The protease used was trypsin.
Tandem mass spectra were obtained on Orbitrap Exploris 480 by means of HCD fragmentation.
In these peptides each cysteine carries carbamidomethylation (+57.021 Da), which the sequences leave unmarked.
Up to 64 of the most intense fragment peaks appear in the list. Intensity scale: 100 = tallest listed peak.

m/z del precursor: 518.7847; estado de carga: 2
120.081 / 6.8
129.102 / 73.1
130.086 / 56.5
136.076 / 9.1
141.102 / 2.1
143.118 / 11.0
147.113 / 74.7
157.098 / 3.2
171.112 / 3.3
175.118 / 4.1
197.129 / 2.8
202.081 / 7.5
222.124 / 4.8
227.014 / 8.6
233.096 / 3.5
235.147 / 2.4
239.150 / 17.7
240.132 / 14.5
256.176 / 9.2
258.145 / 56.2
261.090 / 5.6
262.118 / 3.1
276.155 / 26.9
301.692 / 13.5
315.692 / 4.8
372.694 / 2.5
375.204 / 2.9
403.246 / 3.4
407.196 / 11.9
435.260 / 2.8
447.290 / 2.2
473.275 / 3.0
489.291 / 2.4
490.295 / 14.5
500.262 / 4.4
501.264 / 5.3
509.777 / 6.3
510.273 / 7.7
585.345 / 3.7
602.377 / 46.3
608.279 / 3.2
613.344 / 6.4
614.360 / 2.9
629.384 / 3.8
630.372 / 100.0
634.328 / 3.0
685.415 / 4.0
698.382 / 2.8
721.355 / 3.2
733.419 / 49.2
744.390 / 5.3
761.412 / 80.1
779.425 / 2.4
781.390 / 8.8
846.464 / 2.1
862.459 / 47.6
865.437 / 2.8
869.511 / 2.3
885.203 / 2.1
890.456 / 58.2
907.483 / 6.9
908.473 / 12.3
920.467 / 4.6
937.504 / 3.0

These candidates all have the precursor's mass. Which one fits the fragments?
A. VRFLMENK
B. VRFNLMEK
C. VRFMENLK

Answer: B, VRFNLMEK.

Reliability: 0.99
Fragment matches:
mz,ion
630.372,b5
761.412,b6
147.113,y1
129.102,y1-H2O
890.456,b7
130.086,y1-NH3
258.145,y2-H2O
733.419,a6
862.459,a7
602.377,a5
276.155,y2
239.150,b2-NH3
407.196,y3
256.176,b2
781.390,y6
510.273,p-NH3 2+
120.081,immonium F
613.344,b5-NH3
509.777,p-H2O 2+
261.090,int. ME
744.390,b6-NH3
315.692,b5 2+
920.467,y7-NH3
500.262,b4-NH3
233.096,int. ME-CO
403.246,b3
262.118,int. FN
634.328,y5
375.204,int. FNL
372.694,b6-NH3 2+